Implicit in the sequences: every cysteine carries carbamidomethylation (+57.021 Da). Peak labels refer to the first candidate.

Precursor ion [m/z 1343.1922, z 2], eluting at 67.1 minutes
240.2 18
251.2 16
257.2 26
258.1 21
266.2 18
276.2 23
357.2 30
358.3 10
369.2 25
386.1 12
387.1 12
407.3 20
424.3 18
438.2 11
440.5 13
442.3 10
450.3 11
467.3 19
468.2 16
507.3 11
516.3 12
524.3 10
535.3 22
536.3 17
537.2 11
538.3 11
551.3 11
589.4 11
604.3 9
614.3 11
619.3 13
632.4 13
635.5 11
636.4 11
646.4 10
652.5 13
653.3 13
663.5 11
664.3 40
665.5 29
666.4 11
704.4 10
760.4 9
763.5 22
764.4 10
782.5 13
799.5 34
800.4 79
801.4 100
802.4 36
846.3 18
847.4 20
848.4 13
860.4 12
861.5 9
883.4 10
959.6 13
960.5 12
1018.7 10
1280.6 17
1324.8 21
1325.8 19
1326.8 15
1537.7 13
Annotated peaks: y6 663.5; y7 +P 760.4; y12 1324.8; b3 +MFQ 407.3; b4 +Q 535.3; b5 +E 664.3; b6 +V 763.5; b7-H2O 846.3; b7-NH3 847.4; b8-H2O 959.6; a2 251.2; a4 507.3; a5 636.4; y6-NH3 or b5-H2O 646.4; b6 M+1 764.4; b7-NH3 M+1 848.4; y12 M+1 1325.8
Call: MFQQEVTITAPN(+0.98)GLHTRPAAQFVK
Reliability: possible, 40%
Alternative assignments: -

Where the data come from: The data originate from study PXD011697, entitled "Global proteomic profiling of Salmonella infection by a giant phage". Source organism: Salmonella phage SPN3US. Sample details: material: cells; medium: M9CA medium with glucose. The proteins were cleaved with trypsin. MS used: Orbitrap Fusion Lumos. Fragment masses are of low resolution, good to about 0.5 m/z.